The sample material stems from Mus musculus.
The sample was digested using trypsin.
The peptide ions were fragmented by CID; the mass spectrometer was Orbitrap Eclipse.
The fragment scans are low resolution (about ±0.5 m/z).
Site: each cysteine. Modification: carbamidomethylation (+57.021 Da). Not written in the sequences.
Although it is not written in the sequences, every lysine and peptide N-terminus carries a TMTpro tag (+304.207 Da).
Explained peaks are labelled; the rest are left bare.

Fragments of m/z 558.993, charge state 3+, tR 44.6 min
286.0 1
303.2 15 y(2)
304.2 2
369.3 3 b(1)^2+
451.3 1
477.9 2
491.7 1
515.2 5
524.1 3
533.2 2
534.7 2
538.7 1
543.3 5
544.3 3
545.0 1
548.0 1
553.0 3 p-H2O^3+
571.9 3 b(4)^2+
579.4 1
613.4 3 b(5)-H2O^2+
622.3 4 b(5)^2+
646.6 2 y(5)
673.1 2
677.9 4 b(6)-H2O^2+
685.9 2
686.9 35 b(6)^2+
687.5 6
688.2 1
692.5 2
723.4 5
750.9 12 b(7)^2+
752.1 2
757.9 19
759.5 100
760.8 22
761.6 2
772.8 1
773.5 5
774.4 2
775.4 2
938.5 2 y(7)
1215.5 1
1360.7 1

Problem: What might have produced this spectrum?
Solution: KYEITEQR (very high, 99%)

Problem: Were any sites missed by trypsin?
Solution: The sequence shows 1: after K1.